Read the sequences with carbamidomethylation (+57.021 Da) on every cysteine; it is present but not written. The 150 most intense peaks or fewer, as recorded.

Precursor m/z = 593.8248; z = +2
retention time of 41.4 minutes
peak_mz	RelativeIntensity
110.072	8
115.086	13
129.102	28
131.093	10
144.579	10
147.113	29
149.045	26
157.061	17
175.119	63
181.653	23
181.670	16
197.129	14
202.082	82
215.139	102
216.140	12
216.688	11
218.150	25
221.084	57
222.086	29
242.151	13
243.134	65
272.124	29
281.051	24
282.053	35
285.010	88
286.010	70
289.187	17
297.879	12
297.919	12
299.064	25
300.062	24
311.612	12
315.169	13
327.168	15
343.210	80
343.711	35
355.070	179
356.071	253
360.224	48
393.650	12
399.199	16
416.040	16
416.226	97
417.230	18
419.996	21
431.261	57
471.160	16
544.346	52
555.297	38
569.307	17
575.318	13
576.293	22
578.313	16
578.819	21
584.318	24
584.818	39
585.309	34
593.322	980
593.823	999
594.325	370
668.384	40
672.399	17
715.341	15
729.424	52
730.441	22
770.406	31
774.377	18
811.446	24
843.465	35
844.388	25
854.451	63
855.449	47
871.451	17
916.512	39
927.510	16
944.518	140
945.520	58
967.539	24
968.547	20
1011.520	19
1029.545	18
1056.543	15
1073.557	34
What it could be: {"IETNGQLAAAAK": 0.99}
Modified residues: none; Calculated monoisotopic mass: 1185.6354 Da; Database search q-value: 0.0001; Source protein: Histone-like protein Rv3852 (hns, I6YHB0); Taxon: Mycobacterium tuberculosis; Neutral mass: 1185.635 Da; Residues whose order the peaks leave open: none
Annotation:
129.102  y1-H2O+
147.113  y1+
215.139  a2+
216.140  a2+ isotope
218.150  y2+
243.134  b2+
289.187  y3+
360.224  y4+
431.261  y5+
544.346  y6+
584.818  prec-H2O++
585.309  prec-NH3++
593.823  prec++
594.325  prec++ isotope
672.399  y7+
729.424  y8+
843.465  y9+
944.518  y10+
945.520  y10+ isotope
1073.557  y11+

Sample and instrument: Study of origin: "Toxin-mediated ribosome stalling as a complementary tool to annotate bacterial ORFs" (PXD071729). Organism: Mycobacterium tuberculosis H37Rv. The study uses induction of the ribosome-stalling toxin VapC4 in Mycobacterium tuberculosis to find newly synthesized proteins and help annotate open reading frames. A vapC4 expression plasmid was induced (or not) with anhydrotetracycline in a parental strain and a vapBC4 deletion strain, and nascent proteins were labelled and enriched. Protein digestion was performed with trypsin. Data acquired on Orbitrap Eclipse.